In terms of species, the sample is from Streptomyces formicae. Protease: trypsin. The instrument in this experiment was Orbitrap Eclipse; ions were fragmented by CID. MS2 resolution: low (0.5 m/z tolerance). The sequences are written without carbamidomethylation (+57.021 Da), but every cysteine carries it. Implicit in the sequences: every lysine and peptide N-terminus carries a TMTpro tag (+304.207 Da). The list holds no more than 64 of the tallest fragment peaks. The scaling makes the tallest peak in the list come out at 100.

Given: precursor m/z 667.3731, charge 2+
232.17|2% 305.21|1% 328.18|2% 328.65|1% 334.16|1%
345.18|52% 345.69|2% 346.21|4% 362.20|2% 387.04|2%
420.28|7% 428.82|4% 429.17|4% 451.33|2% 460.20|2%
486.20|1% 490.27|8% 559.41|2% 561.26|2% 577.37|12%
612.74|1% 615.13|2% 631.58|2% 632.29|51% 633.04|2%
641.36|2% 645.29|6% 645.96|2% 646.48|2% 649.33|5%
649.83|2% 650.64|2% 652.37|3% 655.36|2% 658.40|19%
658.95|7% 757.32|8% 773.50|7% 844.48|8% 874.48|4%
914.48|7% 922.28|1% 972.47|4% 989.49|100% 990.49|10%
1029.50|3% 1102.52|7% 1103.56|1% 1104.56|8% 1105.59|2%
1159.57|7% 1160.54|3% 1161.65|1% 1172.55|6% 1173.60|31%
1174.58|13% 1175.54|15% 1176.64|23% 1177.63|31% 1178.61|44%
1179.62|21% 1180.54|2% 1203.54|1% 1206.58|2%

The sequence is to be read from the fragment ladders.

The 2+ precursor at m/z 667.3731 corresponds to a neutral mass of 1332.732 Da.

y series, C-terminal end first, starting from the mass of water plus a proton (19.018):
y(n) 345.18: +326.16 = a mass that would fit Y + Y
y(n) 561.26: +216.08 = a gap consistent with D + T, or E + S
y(n) 757.32: +196.06 = a gap consistent with P + V
y(n) 844.48: +87.16 = S
Last y ion to MH+: 489.26 = a gap consistent with A + N, or G + Q, after taking off the terminal +304.21

From the N-terminus, the b series, with one proton (1.007) as its origin:
b1 362.20: +361.19 = G with the terminal +304.21
b2 490.27: +128.07 = Q
b3 577.37: +87.10 = S
b5 773.50: +196.13 = a gap consistent with P + V
b6 874.48: +100.98 = T
b7 989.49: +115.01 = D
b8 1102.52: +113.03 = L/I
b9 1159.57: +57.05 = G
From the final b ion to the whole peptide (MH+ minus water): 156.16 = R

From these steps alone: GQS<196.13>TDLGR. L is written for L/I.

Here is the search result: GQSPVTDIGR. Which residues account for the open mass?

Gap 196.13 -> PV (196.121)
Calculated mass 1332.732 Da; observed 1332.732 Da.

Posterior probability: 0.99
What each peak is: [(989.49, "b7"), (345.18, "y3"), (658.40, "precursor-H2O^2+"), (577.37, "b3"), (990.49, "b7 isotope"), (757.32, "y7"), (490.27, "b2"), (844.48, "y8"), (1102.52, "b8"), (1159.57, "b9"), (773.50, "b5"), (874.48, "b6"), (1160.54, "b9 isotope"), (362.20, "b1"), (561.26, "y5"), (1103.56, "b8 isotope")]